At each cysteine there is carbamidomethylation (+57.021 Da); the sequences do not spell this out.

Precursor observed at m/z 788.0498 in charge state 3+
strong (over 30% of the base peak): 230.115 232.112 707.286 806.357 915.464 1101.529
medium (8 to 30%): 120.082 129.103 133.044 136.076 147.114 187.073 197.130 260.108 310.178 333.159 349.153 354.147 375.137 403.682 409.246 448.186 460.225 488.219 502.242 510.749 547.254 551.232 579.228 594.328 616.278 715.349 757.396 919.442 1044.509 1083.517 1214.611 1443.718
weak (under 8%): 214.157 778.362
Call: CVDGFQVITQIGEGTYGQVYK (confident, 99%)
Modifications: only the fixed ones
Monoisotopic mass: 2361.1311 Da
Precursor mass error: -1.5 ppm
Matched intensity: 84%
Bonds covered: 15 of 20
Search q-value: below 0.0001
Species: Trichoplusia ni
Fragment annotation: 1101.529 y10 | 806.357 b7 | 707.286 b6 | 232.112 a2 | 915.464 y8 | 230.115 internal TQ | 594.328 y5 | 1214.611 y11 | 310.178 y2 | 757.396 y6 | 1044.509 y9 | 1083.517 y10-H2O | 136.076 imm. Y | 448.186 internal DGFQ | 147.114 y1 | 579.228 b5 | 919.442 b8 | 260.108 b2 | 551.232 a5 | 375.137 b3 | 409.246 y3 | 133.044 a1 | 1443.718 y13 | 120.082 imm. F | 129.103 y1-H2O | 187.073 internal GE | 333.159 internal GFQ | 349.153 internal YGQ | 778.362 a7

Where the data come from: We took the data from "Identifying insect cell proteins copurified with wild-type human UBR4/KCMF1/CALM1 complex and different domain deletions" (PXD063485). The sample material stems from Trichoplusia ni. The sample: strain: High Five cells; material: purified recombinant human UBR4/KCMF1/CALM1 complex with copurified insect proteins; extract: HisTrap affinity and size-exclusion purification. Digestion was done with trypsin. Acquisition: HCD on Orbitrap Exploris 480.